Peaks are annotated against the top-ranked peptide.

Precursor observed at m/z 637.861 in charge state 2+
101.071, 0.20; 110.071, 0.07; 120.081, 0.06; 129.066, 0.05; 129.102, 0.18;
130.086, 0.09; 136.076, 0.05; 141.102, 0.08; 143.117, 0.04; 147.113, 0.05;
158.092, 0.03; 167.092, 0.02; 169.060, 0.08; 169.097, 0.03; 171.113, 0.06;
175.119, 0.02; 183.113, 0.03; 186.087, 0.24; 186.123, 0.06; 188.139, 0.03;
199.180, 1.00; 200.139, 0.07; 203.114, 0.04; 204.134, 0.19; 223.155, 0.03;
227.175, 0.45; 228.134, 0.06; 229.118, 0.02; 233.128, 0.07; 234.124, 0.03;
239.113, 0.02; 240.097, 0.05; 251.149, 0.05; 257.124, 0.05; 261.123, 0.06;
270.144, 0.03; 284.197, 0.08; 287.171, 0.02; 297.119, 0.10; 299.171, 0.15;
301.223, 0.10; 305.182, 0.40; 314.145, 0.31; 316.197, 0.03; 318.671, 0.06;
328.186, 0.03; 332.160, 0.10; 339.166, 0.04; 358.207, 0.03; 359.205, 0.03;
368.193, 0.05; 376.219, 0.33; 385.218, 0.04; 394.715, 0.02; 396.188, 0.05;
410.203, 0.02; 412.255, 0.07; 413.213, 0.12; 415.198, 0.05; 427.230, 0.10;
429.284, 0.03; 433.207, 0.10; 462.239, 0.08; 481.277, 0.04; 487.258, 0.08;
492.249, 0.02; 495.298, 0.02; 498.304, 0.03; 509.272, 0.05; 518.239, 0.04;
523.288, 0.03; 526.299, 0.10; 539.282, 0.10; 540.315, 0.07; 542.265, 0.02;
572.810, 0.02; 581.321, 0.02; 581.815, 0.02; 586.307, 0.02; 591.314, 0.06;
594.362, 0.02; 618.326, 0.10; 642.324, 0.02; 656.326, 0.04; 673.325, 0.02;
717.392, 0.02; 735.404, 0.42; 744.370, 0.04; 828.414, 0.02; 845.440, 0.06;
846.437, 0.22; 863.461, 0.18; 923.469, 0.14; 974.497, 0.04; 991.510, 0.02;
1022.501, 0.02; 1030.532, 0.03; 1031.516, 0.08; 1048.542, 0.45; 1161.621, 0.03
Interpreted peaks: 101.071: imm(Q), 136.076: imm(Y), 143.117: internal LG-CO, 158.092: internal GQ-CO, 171.113: internal LG, 186.087: internal GQ, 186.123: y2-H2O, 199.180: a2, 200.139: internal QV-CO, 204.134: y2, 227.175: b2, 228.134: internal QV, 233.128: internal PY-CO, 257.124: internal QQ, 261.123: internal PY, 284.197: b3, 287.171: y3-H2O, 299.171: internal LGQ, 305.182: y3, 314.145: internal GQQ, 318.671: y6++, 332.160: internal PYA, 358.207: y4-H2O, 376.219: y4, 412.255: b4, 413.213: internal GQQV, 427.230: internal LGQQ, 433.207: internal PYAT, 487.258: y9-H2O++, 523.288: b5-NH3, 539.282: y5, 540.315: b5, 581.321: y11++, 618.326: y6-H2O, 717.392: y7-H2O, 735.404: y7, 846.437: y8-NH3, 863.461: y8, 974.497: y9-NH3, 1030.532: y10-H2O, 1031.516: y10-NH3, 1048.542: y10, 1161.621: y11
Proposed sequence: ILGQQVPYATKG
Conf.: confident
Alternative assignments: none
Monoisotopic mass: 1273.7030 Da
Matched intensity: 71%
From protein: Chitinase-3-like protein 1 (CHI3L1, P36222)
Protein's organism: Homo sapiens
Order not fixed by the main ion series: K11-G12

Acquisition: Sample from Homo sapiens. Experimental condition: material: macrophage secretome; strain: primary macrophages; method: LC-MS/MS, Q Exactive. Fragmentation = HCD.